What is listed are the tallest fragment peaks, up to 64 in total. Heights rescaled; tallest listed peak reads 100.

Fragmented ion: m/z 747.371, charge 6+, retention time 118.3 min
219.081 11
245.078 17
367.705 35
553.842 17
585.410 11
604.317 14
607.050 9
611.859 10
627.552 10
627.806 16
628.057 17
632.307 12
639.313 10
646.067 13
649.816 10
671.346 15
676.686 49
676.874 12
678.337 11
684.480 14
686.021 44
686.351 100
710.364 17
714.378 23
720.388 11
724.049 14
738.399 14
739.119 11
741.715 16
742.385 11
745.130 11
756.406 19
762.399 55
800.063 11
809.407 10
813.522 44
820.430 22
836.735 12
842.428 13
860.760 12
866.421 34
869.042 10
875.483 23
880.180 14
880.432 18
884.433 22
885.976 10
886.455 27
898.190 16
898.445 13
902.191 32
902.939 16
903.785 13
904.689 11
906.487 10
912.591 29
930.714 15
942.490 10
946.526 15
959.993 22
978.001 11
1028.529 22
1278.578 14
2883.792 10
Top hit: DMVRFLLAAGADREHKTDEMHTALMEASMDGHVEVARLLL 0.90
Modifications: none | Monoisotopic mass: 4478.1967 Da | Cleavages seen: 16 of 39 | Source protein: Ankyrin repeat domain-containing protein 17 isoform X1 (LOC113496677, A0A7E5VUF2) | Measured neutral mass: 4478.182 Da | Order not fixed by the main ion series: D1-L6, A9-K16, T17-H21, E26-A27, M29-D30, G31-H32, A36-L40
Identified fragments:
- 219.081: a2
- 553.842: y10 2+
- 585.410: y5
- 604.317: b16 3+
- 676.874: y12 2+
- 684.480: y6
- 686.021: y19 3+
- 686.351: y19 3+ isotope
- 720.388: y13 2+
- 762.399: b6
- 813.522: y7
- 820.430: y15 2+
- 875.483: b7
- 903.785: b24 3+
- 912.591: y8
- 942.490: y17 2+
- 946.526: b8
- 978.001: y18 2+
- 1028.529: y19 2+

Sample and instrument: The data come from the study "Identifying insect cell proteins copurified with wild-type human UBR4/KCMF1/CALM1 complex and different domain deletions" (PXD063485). Sampled organism(s): Trichoplusia ni. The sample: strain: High Five cells; material: purified recombinant human UBR4/KCMF1/CALM1 complex with copurified insect proteins; extract: HisTrap affinity and size-exclusion purification. Protease used: Asp-N. These are HCD spectra acquired on Orbitrap Exploris 480.